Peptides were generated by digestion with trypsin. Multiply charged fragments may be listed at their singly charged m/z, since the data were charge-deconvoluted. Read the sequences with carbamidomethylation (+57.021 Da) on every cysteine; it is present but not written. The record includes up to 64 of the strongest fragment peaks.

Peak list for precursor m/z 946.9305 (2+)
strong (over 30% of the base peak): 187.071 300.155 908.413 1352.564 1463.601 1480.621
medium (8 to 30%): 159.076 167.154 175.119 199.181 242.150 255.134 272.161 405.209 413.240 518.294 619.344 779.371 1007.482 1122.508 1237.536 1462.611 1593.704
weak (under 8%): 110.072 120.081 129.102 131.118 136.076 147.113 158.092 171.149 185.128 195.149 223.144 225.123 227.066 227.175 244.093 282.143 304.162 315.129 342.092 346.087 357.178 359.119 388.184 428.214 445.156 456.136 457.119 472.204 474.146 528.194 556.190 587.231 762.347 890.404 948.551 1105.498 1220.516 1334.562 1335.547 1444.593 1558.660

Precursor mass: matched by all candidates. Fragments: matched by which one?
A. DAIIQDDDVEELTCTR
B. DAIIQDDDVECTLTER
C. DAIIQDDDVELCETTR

B, that is, DAIIQDDDVECTLTER. Ion types: b and y; matched: 12 for A, 16 for B and 12 for C.

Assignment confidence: secure
Peak labels: 158.092 y1-17, 159.076 a2, 175.119 y1, 185.128 int AI, 187.071 b2, 199.181 int II-28, 227.175 int II, 242.150 int IQ, 244.093 int QD, 272.161 a3, 282.143 b3-18, 300.155 b3, 304.162 y2, 346.087 int DDD, 357.178 int IQD, 359.119 int QDD, 388.184 y3-17, 405.209 y3, 413.240 b4, 445.156 int DDDV, 472.204 int IQDD, 474.146 int QDDD, 518.294 y4, 619.344 y5, 762.347 y6-17, 779.371 y6, 890.404 y7-18, 908.413 y7, 1007.482 y8, 1122.508 y9, 1220.516 y10-17, 1237.536 y10, 1334.562 y11-18, 1335.547 y11-17, 1352.564 y11, 1462.611 y12-18, 1463.601 y12-17, 1480.621 y12, 1593.704 y13